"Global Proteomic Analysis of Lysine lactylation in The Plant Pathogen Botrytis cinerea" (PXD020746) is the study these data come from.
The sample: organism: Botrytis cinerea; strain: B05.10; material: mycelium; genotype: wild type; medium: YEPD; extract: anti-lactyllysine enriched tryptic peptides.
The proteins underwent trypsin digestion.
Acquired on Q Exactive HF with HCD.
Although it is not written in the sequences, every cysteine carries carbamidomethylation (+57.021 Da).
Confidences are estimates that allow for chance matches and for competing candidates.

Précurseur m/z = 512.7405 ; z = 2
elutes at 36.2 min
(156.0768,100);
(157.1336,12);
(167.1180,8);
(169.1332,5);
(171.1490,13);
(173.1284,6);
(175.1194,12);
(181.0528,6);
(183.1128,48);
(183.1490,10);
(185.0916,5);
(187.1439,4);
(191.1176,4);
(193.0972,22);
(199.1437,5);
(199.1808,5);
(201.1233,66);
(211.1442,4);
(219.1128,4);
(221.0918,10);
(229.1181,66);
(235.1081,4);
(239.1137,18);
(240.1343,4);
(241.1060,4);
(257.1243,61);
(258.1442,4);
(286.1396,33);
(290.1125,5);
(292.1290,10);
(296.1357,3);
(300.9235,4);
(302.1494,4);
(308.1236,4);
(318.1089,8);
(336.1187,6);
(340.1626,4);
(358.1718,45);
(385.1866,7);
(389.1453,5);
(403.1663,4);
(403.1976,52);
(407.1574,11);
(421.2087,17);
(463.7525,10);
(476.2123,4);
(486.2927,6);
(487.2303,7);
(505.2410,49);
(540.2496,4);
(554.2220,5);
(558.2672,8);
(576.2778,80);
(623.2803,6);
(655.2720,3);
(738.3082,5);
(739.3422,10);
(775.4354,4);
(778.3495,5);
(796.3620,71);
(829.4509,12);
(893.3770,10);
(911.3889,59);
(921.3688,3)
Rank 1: LDGYAFTTH (99%)
Elemental formula: C47H65N11O15 | Error: +0.3 ppm | Share of listed intensity explained: 72% | Observed mass: 1023.466 Da | Cleavage: one end was not made by the enzyme
Fragment annotation:
156.0768,y1
191.1176,internal-AF-CO
193.0972,internal-GY-CO
201.1233,a2
219.1128,internal-AF
221.0918,internal-GY
229.1181,b2
235.1081,internal-YA
239.1137,y2-H2O
257.1243,y2
258.1442,a3
286.1396,b3
292.1290,internal-GYA
336.1187,internal-DGY
340.1626,y3-H2O
358.1718,y3
407.1574,internal-DGYA
421.2087,internal-AFTT
487.2303,y4-H2O
505.2410,y4
558.2672,y5-H2O
576.2778,y5
739.3422,y6
778.3495,y7-H2O
796.3620,y7
893.3770,y8-H2O
911.3889,y8